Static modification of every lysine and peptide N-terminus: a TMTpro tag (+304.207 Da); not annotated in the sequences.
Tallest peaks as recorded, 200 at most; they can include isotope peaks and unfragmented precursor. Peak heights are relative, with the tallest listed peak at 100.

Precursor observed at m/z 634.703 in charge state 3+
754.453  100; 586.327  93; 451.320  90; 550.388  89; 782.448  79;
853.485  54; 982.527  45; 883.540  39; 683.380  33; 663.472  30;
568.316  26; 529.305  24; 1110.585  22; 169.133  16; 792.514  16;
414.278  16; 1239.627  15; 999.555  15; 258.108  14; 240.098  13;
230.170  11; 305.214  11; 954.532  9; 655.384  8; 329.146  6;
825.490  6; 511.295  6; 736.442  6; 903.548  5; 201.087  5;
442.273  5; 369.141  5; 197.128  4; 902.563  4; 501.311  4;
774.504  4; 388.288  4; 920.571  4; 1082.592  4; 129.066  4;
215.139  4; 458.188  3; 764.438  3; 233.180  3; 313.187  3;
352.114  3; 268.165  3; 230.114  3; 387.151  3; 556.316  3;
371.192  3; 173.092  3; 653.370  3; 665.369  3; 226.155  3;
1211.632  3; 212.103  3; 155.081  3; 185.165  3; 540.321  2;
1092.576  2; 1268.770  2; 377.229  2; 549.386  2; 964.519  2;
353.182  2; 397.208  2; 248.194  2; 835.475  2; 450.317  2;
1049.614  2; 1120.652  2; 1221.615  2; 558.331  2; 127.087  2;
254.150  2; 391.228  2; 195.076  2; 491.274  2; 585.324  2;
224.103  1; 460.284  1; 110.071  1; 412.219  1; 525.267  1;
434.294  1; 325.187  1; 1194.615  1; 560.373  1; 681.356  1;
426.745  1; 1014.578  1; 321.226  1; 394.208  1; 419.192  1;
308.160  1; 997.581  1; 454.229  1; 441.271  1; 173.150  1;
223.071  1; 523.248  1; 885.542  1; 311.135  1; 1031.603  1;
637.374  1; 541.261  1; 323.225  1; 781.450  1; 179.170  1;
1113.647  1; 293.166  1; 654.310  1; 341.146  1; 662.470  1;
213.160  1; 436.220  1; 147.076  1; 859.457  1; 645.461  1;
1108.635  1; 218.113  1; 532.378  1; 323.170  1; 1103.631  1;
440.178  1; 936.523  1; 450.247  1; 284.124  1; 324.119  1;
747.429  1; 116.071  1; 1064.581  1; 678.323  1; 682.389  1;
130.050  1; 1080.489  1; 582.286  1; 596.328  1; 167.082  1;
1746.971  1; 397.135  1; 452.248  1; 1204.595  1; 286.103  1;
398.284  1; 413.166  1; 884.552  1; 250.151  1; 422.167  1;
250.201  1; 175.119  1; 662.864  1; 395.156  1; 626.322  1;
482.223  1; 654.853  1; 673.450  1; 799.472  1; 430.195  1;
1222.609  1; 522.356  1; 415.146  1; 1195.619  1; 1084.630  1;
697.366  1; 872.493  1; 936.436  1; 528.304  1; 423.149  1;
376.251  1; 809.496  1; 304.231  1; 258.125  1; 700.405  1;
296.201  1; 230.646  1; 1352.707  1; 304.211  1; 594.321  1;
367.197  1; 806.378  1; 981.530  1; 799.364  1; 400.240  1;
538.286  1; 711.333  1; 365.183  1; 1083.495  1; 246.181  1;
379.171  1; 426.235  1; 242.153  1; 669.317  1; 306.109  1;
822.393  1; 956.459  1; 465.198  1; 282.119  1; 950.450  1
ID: HSGPVAEQEIVK (confidence 0.99)
Theoretical neutral mass: 1901.0868 Da; Bond coverage: 11 of 11; Source protein: Indolethylamine N-methyltransferase (Inmt, P40936); Specificity: one end was not made by the enzyme
Identified fragments:
451.320	y1
550.388	y2
663.472	y3
792.514	y4
920.571	y5
1049.614	y6
1120.652	y7
442.273	b1
529.305	b2
586.327	b3
683.380	b4
782.448	b5
853.485	b6
982.527	b7
1110.585	b8
1239.627	b9
1352.707	b10
434.294	y1-NH3
532.378	y2-H2O
645.461	y3-H2O
774.504	y4-H2O
902.563	y5-H2O
903.548	y5-NH3
1031.603	y6-H2O
1103.631	y7-NH3
511.295	b2-H2O
568.316	b3-H2O
665.369	b4-H2O
764.438	b5-H2O
835.475	b6-H2O
964.519	b7-H2O
1092.576	b8-H2O
1221.615	b9-H2O
414.278	a1
501.311	a2
558.331	a3
655.384	a4
754.453	a5
825.490	a6
954.532	a7
1082.592	a8
1211.632	a9
127.087	int(GP-CO)
155.081	int(GP)
169.133	int(PV-CO)
173.092	int(AE-CO)
185.165	int(IV-CO)
197.128	int(PV)
201.087	int(AE)
213.160	int(IV)
230.114	int(EQ-CO)
240.098	int(EQ-H2O)
254.150	int(GPV)
258.108	int(EQ)
268.165	int(PVA)
311.135	int(AEQ-H2O)
325.187	int(GPVA)
329.146	int(AEQ)
353.182	int(QEI-H2O)
369.141	int(EQE-H2O)
371.192	int(QEI)
387.151	int(EQE)
397.208	int(PVAE)
458.188	int(AEQE)
525.267	int(PVAEQ)
654.310	int(PVAEQE)
110.071	immonium H
305.214	cleaved tag
1222.609	b9-H2O M+1

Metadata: Organism: Mus musculus. The digest was prepared with trypsin. Data acquired on Orbitrap Fusion Lumos.